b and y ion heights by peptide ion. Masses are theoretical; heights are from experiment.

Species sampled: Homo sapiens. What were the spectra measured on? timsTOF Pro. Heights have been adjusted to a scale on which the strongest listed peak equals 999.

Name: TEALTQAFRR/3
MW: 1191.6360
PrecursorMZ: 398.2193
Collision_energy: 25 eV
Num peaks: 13
231.098 276 b2
275.166 633 y4(2+)
331.220 243 y2
389.720 461 y6(2+)
446.262 404 y7(2+)
478.288 590 y3
481.780 999 y8(2+)
516.266 428 b5
546.301 837 y9(2+)
549.326 209 y4
644.325 152 b6
677.384 219 y5
778.432 457 y6

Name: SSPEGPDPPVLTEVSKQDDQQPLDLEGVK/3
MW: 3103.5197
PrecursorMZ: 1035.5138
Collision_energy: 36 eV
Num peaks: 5
401.167 999 b4
545.329 537 y5
555.241 777 b6
670.268 287 b7
870.493 444 y8

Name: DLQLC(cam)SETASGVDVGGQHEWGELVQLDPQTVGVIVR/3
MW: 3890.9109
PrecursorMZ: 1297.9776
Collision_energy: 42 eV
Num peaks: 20
357.177 289 b3
387.271 960 y3
470.261 999 b4
543.361 632 y5
662.883 500 y12(2+)
846.366 211 b7
871.536 414 y8
947.414 164 b8
955.031 507 y17(2+)
968.589 429 y9
1018.451 297 b9
1083.616 421 y10
1105.483 562 b10
1152.111 710 y20(2+)
1196.700 398 y11
1235.053 741 b23(2+)
1261.573 414 b12
1324.758 398 y12
1462.672 390 b27(2+)
1536.911 695 y14

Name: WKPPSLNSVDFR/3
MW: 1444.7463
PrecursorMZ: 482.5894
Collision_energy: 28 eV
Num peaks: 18
322.187 999 y2
412.227 320 b7(2+)
412.234 156 b3
425.725 569 y7(2+)
437.214 704 y3
455.743 423 b8(2+)
517.767 277 y9(2+)
536.283 469 y4
566.293 334 y10(2+)
596.319 199 b5
623.315 491 y5
630.341 281 y11(2+)
709.403 423 b6
737.358 501 y6
823.446 32 b7
850.442 210 y7
937.474 188 y8
1034.526 178 y9

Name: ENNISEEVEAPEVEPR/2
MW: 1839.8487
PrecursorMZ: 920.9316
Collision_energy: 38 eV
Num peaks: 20
272.172 370 y2
358.136 999 b3
401.214 708 y3
471.220 297 b4
500.283 291 y4
558.252 182 b5
629.325 416 y5
687.294 245 b6
726.378 588 y6
797.415 650 y7
816.337 57 b7
915.405 307 b8
926.458 427 y8
1025.526 281 y9
1044.448 380 b9
1115.485 224 b10
1154.569 193 y10
1283.611 307 y11
1370.643 151 y12
1483.728 234 y13

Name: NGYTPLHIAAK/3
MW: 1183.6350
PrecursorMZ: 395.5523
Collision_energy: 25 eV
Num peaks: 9
289.187 594 y3
335.135 692 b3
375.237 789 y7(2+)
402.271 705 y4
539.330 999 y5
646.320 398 b6
652.414 363 y6
749.467 356 y7
850.515 363 y8

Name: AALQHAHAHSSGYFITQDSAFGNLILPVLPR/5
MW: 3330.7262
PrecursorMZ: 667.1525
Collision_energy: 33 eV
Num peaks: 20
272.172 910 y2
347.734 896 y6(2+)
385.256 999 y3
484.324 570 y4
521.283 444 b5
581.377 688 y5
584.784 511 b12(2+)
592.320 777 b6
666.316 170 b13(2+)
694.461 755 y6
739.850 392 b14(2+)
756.433 607 y14(2+)
796.392 607 b15(2+)
800.416 466 b8
807.545 333 y7
920.629 607 y8
937.475 414 b9
968.458 488 b18(2+)
1034.672 607 y9
1331.624 318 b13

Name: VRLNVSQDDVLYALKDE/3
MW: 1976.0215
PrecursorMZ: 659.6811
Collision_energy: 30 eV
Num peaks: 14
391.182 376 y3
483.304 536 b4
504.266 424 y4
514.262 999 b9(2+)
575.304 456 y5
582.372 536 b5
669.404 328 b6
738.367 160 y6
797.463 304 b7
851.451 416 y7
915.491 583 b16(2+)
950.519 424 y8
1027.517 272 b9
1239.669 344 b11

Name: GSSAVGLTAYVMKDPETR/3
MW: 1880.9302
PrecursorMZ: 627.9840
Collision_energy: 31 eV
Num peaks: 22
276.167 126 y2
303.130 144 b4
402.198 113 b5
405.209 213 y3
488.250 160 y8(2+)
502.262 999 y4
569.782 140 y9(2+)
572.304 87 b7
605.300 124 y10(2+)
617.289 160 y5
655.824 168 y11(2+)
712.366 103 y12(2+)
740.877 569 y13(2+)
744.389 63 b9
745.384 18 y6
790.411 207 y14(2+)
825.930 413 y15(2+)
869.446 152 y16(2+)
876.424 136 y7
975.493 83 y8
1138.556 111 y9
1209.593 134 y10

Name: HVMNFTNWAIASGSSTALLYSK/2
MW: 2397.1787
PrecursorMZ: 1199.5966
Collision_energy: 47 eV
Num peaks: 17
368.175 999 b3
397.208 784 y3
482.218 537 b4
510.292 526 y4
623.376 107 y5
629.286 569 b5
694.413 612 y6
730.334 97 b6
795.461 150 y7
844.377 279 b7
1026.547 419 y10
1030.456 580 b8
1101.493 290 b9
1113.579 537 y11
1214.578 763 b10
1285.615 430 b11
1297.700 870 y13

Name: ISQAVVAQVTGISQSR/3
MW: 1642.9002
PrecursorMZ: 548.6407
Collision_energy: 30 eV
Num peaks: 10
329.182 399 b3
400.219 275 b4
477.242 370 y4
590.326 387 y5
598.356 404 b6
647.347 999 y6
669.393 298 b7
748.395 415 y7
797.452 393 b8
847.463 298 y8

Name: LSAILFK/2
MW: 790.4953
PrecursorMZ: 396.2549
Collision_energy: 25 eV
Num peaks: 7
272.160 471 b3
294.181 647 y2
385.245 333 b4
407.265 999 y3
520.349 547 y4
591.386 748 y5
678.419 892 y6

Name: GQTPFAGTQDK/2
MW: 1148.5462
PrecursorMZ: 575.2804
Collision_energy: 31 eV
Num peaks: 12
262.140 471 y2
287.135 688 b3
390.198 273 y3
491.246 603 y4
531.256 462 b5
548.267 659 y5
602.293 231 b6
619.305 999 y6
760.362 179 b8
766.373 575 y7
863.426 744 y8
964.473 457 y9

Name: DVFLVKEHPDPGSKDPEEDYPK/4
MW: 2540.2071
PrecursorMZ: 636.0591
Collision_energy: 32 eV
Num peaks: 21
244.166 384 y2
362.171 340 b3
407.229 916 y3
439.201 775 y7(2+)
475.255 346 b4
484.764 666 b8(2+)
496.714 864 y8(2+)
522.256 583 y4
574.324 391 b5
590.803 577 b10(2+)
651.298 570 y5
681.315 788 y12(2+)
775.404 410 b14(2+)
780.341 557 y6
831.461 115 b7
832.918 371 b15(2+)
877.394 999 y7
968.520 346 b8
992.421 442 y8
1120.516 391 y9
1180.600 218 b10